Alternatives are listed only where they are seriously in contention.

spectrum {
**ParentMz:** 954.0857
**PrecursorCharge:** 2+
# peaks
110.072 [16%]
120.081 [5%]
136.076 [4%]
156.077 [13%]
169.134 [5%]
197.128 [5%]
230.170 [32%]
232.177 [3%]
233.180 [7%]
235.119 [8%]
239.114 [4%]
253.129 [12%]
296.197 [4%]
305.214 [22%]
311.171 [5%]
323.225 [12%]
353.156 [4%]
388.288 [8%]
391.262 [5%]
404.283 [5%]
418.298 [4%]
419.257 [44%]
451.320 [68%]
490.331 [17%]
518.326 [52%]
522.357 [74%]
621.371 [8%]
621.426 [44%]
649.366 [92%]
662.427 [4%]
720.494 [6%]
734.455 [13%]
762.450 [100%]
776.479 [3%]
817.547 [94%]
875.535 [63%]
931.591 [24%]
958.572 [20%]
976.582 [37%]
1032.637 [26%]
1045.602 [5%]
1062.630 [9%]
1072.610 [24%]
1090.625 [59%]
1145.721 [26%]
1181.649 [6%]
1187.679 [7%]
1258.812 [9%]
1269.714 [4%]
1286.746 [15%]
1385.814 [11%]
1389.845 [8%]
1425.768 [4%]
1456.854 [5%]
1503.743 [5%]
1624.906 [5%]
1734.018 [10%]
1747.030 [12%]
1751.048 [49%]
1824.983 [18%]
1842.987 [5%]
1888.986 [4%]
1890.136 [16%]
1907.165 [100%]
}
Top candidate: (tmtpro)-NVMILTNPVVAK(tmtpro)
ID confidence: 99%
PTMs: a TMTpro tag on the N-terminus and a TMTpro tag on K12; Formula: C74[13C]14H153N17[15N]4O22S; Precursor mass error: -0.1 ppm; From protein: Testin (TES, A0A9F2R0M0); Neutral mass: 1906.157 Da
Fragment assignments: 451.320 is y1, 522.357 is y2, 621.426 is y3, 720.494 is y4, 817.547 is y5, 931.591 is y6, 1032.637 is y7, 1145.721 is y8, 1258.812 is y9, 1389.845 is y10, 419.257 is b1, 518.326 is b2, 649.366 is b3, 762.450 is b4, 875.535 is b5, 976.582 is b6, 1090.625 is b7, 1187.679 is b8, 1286.746 is b9, 1385.814 is b10, 1456.854 is b11, 958.572 is b6-H2O, 1072.610 is b7-H2O, 1269.714 is b9-NH3, 391.262 is a1, 490.331 is a2, 621.371 is a3, 734.455 is a4, 1062.630 is a7, 1907.165 is parent, 169.134 is int. PV-CO, 197.128 is int. PV, 296.197 is int. PVV, 311.171 is int. NPV, 305.214 is cleaved tag

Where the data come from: Sampled organism(s): Python bivittatus. Recorded for this sample: material: heart ventricle tissue; mixed: pooled feeding timepoints (TMT multiplex). Proteins were subjected to digestion with trypsin. What were the spectra measured on? Q Exactive HF-X. Fragment m/z values are singly charged equivalents where a charge could be assigned, and as recorded otherwise.